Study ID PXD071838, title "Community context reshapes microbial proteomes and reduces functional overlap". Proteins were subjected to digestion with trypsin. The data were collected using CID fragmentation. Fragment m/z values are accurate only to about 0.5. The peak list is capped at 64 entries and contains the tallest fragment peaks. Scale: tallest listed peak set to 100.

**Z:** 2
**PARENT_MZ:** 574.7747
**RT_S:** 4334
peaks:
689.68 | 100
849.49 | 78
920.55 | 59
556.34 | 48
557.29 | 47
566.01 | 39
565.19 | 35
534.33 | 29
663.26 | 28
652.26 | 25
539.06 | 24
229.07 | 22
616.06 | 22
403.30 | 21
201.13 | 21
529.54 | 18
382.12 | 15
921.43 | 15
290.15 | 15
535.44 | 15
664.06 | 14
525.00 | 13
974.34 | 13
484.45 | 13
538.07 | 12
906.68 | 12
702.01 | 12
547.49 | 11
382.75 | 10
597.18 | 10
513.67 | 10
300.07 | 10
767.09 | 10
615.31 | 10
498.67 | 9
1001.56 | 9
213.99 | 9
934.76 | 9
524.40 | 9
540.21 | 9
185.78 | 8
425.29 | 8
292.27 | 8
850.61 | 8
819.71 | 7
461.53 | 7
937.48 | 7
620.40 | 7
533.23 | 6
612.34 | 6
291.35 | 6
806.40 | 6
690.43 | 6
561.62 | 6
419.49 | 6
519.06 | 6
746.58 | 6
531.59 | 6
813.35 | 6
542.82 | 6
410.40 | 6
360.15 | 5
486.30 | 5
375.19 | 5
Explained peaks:
a2	201.13
b2	229.07
y2	290.15
b3	300.07
y3	403.30
y6++	425.29
b4	486.30
y4	534.33
parent-H2O++	566.01
b5-H2O	597.18
b5	615.31
y5	663.26
y5 M+1	664.06
b6	746.58
y6	849.49
y6 M+1	850.61
y7	920.55
y7 M+1	921.43
b8	974.34
Assignment: DLAWEMLDR - 99%
Calculated mass: 1147.5332 Da
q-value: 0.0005
Protein match: Cellobiose phosphorylase (SAMN02745229_03501, A0A1M6DC32)
Neutral mass: 1147.535 Da